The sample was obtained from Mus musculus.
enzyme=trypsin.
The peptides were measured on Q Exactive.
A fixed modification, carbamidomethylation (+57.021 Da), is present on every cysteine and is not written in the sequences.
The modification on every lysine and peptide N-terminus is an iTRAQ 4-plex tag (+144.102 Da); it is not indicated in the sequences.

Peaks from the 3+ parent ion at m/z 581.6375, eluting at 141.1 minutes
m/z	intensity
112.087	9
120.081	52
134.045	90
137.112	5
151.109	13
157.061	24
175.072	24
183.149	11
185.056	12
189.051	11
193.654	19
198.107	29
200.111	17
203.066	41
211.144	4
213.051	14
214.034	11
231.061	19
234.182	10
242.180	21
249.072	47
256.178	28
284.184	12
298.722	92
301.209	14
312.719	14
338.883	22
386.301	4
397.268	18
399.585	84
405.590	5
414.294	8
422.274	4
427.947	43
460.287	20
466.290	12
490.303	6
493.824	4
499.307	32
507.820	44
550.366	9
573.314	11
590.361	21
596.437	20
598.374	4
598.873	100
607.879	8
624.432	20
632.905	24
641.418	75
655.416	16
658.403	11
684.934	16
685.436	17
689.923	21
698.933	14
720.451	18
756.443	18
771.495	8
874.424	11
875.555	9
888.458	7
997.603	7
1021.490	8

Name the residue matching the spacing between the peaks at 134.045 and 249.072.
gap=115.027; residue=aspartate (D); residue mass=115.027

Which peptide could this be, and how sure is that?
RLPIFSRLS[Phospho]ISDD
Probability correct: 0.95
Also possible: nothing close

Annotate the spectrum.
y1+ = 134.045, y2+ = 249.072, b1+ = 301.209, b1++ = 151.109, b2+ = 414.294, b3++ = 256.178, b4+ = 624.432, b4++ = 312.719, b5+ = 771.495, b7++ = 507.820, y2-H2O+ = 231.061, y8-H3PO4+ = 874.424, y9-H3PO4+ = 1021.490, b2-NH3+ = 397.268, b7-NH3+ = 997.603, b7-NH3++ = 499.307, b9-H3PO4++ = 598.873, b10-H3PO4++ = 655.416, b11-H3PO4++ = 698.933, b12-H3PO4++ = 756.443, a2+ = 386.301, a4+ = 596.437, internal-SD-CO = 175.072, internal-LP-CO = 183.149, internal-SD-H2O = 185.056, internal-SD = 203.066, internal-LP = 211.144, Imm-R-NH3 = 112.087, Imm-F = 120.081

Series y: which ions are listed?
y1 and y2.